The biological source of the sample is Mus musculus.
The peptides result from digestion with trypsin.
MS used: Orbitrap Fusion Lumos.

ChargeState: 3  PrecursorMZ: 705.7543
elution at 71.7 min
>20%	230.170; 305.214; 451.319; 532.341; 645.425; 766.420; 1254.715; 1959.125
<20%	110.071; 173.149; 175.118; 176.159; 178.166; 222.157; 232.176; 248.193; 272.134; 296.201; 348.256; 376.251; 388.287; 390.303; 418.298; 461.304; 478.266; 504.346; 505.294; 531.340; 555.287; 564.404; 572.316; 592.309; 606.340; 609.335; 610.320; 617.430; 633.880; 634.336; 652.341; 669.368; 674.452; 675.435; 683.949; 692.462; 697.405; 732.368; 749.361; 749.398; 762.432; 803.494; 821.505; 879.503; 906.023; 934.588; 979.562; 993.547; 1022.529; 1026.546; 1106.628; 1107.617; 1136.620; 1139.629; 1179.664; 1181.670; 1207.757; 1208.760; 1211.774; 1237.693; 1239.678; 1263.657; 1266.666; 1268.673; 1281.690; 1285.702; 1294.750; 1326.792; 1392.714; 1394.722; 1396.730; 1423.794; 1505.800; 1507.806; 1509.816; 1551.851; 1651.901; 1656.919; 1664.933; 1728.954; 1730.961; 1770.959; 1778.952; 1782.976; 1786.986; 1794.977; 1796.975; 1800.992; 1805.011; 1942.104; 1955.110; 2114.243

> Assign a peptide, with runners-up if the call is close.
(+304.21)-AEEDK(+304.21)LEQIK(+304.21) [0.99]

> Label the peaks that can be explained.
mz,ion
451.319,y1
564.404,y2
692.462,y3
821.505,y4
934.588,y5
683.949,y6^2+
376.251,b1
505.294,b2
634.336,b3
749.361,b4
1181.670,b5
1294.750,b6
1423.794,b7
1551.851,b8
1664.933,b9
674.452,y3-H2O
675.435,y3-NH3
803.494,y4-H2O
348.256,a1
606.340,a3
305.214,whole tag
Likely also present: (+304.21)-INIPPPSVNR [z=2] - y1 175.118, b2 532.341, y5 572.316, b3 645.425, y6 669.368, y7 766.420, y8 879.503, y9 993.547